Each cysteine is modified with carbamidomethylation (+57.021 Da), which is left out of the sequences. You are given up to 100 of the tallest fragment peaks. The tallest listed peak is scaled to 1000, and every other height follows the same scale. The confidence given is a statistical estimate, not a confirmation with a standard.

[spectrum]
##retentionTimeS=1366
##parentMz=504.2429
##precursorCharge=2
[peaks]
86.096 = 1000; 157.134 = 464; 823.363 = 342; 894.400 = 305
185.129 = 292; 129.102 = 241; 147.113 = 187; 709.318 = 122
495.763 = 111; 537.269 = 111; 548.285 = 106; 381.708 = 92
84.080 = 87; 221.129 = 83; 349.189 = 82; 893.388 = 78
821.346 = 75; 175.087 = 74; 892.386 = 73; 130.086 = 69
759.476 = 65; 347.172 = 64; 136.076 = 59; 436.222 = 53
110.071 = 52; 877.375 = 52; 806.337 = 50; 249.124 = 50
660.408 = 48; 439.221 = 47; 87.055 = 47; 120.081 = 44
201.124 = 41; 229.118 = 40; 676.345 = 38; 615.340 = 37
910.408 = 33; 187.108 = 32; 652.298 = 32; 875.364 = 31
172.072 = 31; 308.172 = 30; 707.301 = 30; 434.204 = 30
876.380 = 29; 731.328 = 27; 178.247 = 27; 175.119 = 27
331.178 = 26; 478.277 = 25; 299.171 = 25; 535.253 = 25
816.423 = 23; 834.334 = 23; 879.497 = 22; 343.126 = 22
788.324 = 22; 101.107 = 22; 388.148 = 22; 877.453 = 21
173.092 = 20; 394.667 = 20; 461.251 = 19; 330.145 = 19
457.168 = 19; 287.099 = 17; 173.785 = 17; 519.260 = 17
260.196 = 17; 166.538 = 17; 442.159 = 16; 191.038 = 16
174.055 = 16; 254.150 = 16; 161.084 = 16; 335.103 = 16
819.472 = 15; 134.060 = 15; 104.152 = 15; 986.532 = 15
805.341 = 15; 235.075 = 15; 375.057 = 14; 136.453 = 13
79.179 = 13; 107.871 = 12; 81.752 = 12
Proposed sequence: IANGDTSW[Oxidation]K
Chance of being right: 90%
Molecular formula: C43H66N12O16; Intensity explained: 64%; Bond coverage: 8 of 8; Order not shown by the fragments: none
Peak assignments:
147.113,y1
349.189,y2
436.222,y3
537.269,y4
652.298,y5
709.318,y6
823.363,y7
894.400,y8
185.129,b2
299.171,b3
129.102,y1-H2O
130.086,y1-NH3
331.178,y2-H2O
519.260,y4-H2O
806.337,y7-NH3
876.380,y8-H2O
877.375,y8-NH3
157.134,a2
172.072,int(NG)
287.099,int(NGD)
388.148,int(NGDT)
84.080,imm. K-NH3
86.096,imm. L/I
87.055,imm. N
101.107,imm. K

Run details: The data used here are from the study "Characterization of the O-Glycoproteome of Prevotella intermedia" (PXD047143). Origin (species): Prevotella intermedia ATCC 25611 = DSM 20706. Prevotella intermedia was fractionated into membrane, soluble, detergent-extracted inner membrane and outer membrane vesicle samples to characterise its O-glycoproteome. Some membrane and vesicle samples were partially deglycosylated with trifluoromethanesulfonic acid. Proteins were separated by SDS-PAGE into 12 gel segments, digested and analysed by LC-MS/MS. Conditions of this sample: strain: ATCC 25611. Peptides were generated by digestion with trypsin. The experiment used Orbitrap Fusion Lumos as its mass spectrometer.